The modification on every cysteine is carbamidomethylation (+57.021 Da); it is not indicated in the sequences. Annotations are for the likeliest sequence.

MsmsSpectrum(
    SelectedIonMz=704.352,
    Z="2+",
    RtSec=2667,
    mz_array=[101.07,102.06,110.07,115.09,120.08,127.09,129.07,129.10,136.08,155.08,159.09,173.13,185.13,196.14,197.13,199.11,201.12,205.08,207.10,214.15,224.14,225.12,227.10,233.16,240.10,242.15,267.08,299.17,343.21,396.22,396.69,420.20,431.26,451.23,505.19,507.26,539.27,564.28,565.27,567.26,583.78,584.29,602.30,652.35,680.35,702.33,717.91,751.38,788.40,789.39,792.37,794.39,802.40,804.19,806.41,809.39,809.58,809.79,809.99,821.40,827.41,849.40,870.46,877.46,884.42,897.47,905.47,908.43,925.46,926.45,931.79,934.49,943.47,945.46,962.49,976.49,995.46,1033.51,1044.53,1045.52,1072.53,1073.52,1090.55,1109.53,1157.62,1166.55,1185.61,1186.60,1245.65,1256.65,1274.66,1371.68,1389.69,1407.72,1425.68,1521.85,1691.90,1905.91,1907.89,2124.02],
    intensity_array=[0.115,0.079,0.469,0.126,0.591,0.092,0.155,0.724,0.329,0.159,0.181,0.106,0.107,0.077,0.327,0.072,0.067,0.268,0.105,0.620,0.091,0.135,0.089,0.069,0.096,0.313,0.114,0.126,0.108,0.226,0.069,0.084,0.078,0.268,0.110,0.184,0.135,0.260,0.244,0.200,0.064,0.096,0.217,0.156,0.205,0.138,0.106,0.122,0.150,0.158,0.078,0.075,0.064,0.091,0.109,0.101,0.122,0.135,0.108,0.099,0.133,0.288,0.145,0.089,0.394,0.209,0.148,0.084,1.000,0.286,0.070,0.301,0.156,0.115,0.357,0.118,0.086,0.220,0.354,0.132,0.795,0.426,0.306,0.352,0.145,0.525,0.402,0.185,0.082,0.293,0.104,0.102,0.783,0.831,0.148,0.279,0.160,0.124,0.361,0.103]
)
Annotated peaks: 110.07: H immonium | 120.08: F immonium | 127.09: int GP-CO | 155.08: int GP | 185.13: int IA | 205.08: y2 | 214.15: a2 | 224.14: b2-H2O | 225.12: b2-NH3 | 242.15: b2 | 299.17: b3 | 396.22: b4 | 420.20: int GPQH | 507.26: b5-NH3 | 564.28: b6-NH3 | 583.78: y11 2+ | 584.29: y5-H2O | 788.40: b8-H2O | 806.41: b8 | 809.39: y7-H2O | 827.41: y7 | 884.42: y8 | 925.46: b9-H2O | 926.45: b9-NH3 | 943.47: b9 | 995.46: y9-NH3 | 1072.53: b10-H2O | 1073.52: b10-NH3 | 1090.55: b10 | 1109.53: y10 | 1166.55: y11 | 1185.61: b11-H2O | 1186.60: b11-NH3 | 1256.65: b12-H2O | 1274.66: b12
Likeliest peptide: QLGPQGPQHFIAD, 0.99
Chemical formula: C63H94N18O19; Calculated mass: 1406.6943 Da; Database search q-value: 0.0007; Source protein: Gastrin (Gast, P48757); Protein's organism: Mus musculus; Measured neutral mass: 1406.689 Da; Order not fixed by the main ion series: Q1-L2, P7-Q8

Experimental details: The sample analysed here came from Mus musculus. Experimental condition: extract: 80% acetonitrile supernatant, HLB solid phase extraction, reduced and alkylated peptides. Enzyme: none (no digestion step). Instrument of acquisition: Q Exactive.